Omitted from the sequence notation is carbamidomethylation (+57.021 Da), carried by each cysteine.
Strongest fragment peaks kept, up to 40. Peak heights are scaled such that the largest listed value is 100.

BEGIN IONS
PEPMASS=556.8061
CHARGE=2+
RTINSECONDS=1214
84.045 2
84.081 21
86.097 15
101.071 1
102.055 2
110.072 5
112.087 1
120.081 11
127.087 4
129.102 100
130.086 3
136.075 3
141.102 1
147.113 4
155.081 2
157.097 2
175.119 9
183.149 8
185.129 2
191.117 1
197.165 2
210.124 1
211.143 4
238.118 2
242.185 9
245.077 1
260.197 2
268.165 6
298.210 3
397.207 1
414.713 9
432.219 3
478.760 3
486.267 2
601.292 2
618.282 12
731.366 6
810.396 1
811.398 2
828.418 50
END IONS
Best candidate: (carb)-LKPLGEQER
How sure: 99%
Modified residues: carbamylation on the N-terminus | Elemental formula: C47H81N15O16 | Mass error: -0.8 ppm | Explained intensity: 80% | Backbone bonds with an ion: 6 of 8 | From protein: Thimet oligopeptidase (THOP1, P52888) | Protein positions: 302-310 | Organism: Homo sapiens | Observed mass: 1111.598 Da
Peak labels:
175.119 y(1)
432.219 y(3)
618.282 y(5)
731.366 y(6)
828.418 y(7)
414.713 y(7)++
478.760 y(8)++
157.097 b(1)
811.398 y(7)-NH3
268.165 b(2)-NH3
129.102 a(1)
183.149 PL-CO internal
211.143 PL internal
397.207 PLGE internal
84.045 imm. E-H2O
84.081 imm. K-NH3
86.097 imm. L/I
101.071 imm. Q
102.055 imm. E
112.087 imm. R-NH3

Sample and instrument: This one is from Homo sapiens. Sample details: material: lung tissue; clinical group: lung squamous cell carcinoma tumor; method: label-free LC-MS/MS, Q Exactive, basic reversed-phase fractionation; fraction: bRPLC fraction 03. The protease here was trypsin. Fragmentation | HCD.